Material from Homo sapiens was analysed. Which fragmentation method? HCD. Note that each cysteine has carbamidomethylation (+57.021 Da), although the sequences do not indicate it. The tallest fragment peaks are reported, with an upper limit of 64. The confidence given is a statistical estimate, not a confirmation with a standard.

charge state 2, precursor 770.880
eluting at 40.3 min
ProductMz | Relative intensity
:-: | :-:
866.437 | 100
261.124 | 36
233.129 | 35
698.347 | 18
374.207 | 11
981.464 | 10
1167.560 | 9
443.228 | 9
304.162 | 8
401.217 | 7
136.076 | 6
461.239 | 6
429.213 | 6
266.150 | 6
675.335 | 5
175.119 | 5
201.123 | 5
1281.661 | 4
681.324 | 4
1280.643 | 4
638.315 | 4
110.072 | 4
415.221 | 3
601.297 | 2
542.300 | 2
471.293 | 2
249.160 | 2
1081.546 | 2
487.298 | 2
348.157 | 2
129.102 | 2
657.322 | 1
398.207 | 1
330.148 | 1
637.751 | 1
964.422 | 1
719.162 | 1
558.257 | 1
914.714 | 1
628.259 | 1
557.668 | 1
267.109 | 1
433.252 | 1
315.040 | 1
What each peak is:
| m/z | ion |
|---|---|
| 175.12 | y1 +R |
| 304.16 | y2 +E |
| 601.30 | y5 +PAE |
| 698.35 | y6 +P |
| 866.44 | y8 +PA |
| 981.46 | y9 +D |
| 1167.56 | y11 +SV |
| 1280.64 | y12 +L |
| 261.12 | b2 +PY |
| 374.21 | b3 +L |
| 461.24 | b4 +S |
| 675.34 | b6 +VD |
| 681.32 | y6-17 |
| 443.23 | b4-18 |
| 542.30 | b5-18 |
| 657.32 | b6-18 |
| 233.13 | a2 |
| 201.12 | LS internal |
| 266.15 | PAP internal |
| 415.22 | LSVD internal |
| 136.08 | immonium Y |
Hits: {"PYLSVDPAPPAEER": "90%"}
Elemental formula: C69H105N17O23
Theoretical neutral mass: 1539.7569 Da
Protein: Deoxyhypusine hydroxylase (DOHH, Q9BU89)
Neutral mass: 1539.745 Da
Stretches of unproven order: P1-Y2, P7-A8, P10-E12